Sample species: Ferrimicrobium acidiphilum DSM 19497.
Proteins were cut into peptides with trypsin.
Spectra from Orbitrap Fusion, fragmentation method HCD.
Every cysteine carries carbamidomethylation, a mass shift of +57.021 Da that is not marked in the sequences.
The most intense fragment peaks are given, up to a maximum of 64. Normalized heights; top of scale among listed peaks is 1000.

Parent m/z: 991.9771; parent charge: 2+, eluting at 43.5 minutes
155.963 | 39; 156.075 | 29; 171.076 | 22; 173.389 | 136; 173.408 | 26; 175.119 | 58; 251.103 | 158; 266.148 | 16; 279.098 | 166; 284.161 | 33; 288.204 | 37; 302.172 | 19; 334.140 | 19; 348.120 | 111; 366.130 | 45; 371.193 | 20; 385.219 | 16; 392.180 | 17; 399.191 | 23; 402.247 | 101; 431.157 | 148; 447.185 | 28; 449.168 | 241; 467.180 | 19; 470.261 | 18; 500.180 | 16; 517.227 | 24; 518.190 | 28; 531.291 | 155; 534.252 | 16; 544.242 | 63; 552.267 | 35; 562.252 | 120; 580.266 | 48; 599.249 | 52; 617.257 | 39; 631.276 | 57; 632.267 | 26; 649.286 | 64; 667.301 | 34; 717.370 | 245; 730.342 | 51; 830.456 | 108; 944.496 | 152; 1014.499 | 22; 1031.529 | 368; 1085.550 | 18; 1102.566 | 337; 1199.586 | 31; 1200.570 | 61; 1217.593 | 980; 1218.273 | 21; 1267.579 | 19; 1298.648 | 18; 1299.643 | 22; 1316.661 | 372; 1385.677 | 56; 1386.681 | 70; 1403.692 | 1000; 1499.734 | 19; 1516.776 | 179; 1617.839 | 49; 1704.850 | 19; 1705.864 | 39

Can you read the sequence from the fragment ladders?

Precursor at m/z 991.9771 and 2+, hence neutral mass 1981.940 Da.

y ladder (C-terminus first), start = water + proton (19.018):
y1 175.119: +156.101 = R
y2 288.204: +113.085 = L/I
y3 402.247: +114.043 = N
y4 531.291: +129.044 = E
y5 717.370: +186.079 = W
y6 830.456: +113.086 = L/I
y7 944.496: +114.040 = N
y8 1031.529: +87.033 = S
y9 1102.566: +71.037 = A
y10 1217.593: +115.027 = D
y11 1316.661: +99.068 = V
y12 1403.692: +87.031 = S
y13 1516.776: +113.084 = L/I
y14 1617.839: +101.063 = T
Last y ion to whole peptide (MH+): 365.11 = residues left unassigned

b-ion series, N-terminus onward, starting at 1.007 (a proton):
b2 279.098: +278.091 = a gap, perhaps D + Y, or F + M, or M + M(+15.99)
b3 366.130: +87.032 = S
b4 467.180: +101.050 = T
b5 580.266: +113.086 = L/I
b6 667.301: +87.035 = S

Sequence with mass gaps: (278.091 Da)STLSVDASNLWENLR. L = Leu or Ile.

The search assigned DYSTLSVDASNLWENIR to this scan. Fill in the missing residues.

278.091: DY, 278.090 by calculation
Whole peptide: calculated 1981.938 Da, measured 1981.940.

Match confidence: firm, 99%
Matched peaks: 175.119 y1, 288.204 y2, 402.247 y3, 531.291 y4, 717.370 y5, 830.456 y6, 944.496 y7, 1031.529 y8, 1102.566 y9, 1217.593 y10, 1316.661 y11, 1403.692 y12, 1516.776 y13, 1617.839 y14, 1704.850 y15, 279.098 b2, 366.130 b3, 467.180 b4, 580.266 b5, 667.301 b6, 385.219 y3-NH3, 1014.499 y8-NH3, 1199.586 y10-H2O, 1200.570 y10-NH3, 1298.648 y11-H2O, 1299.643 y11-NH3, 1385.677 y12-H2O, 348.120 b3-H2O, 449.168 b4-H2O, 562.252 b5-H2O, 649.286 b6-H2O, 251.103 a2, 552.267 a5, 284.161 int. STL-H2O, 302.172 int. STL, 1386.681 y12-H2O isotope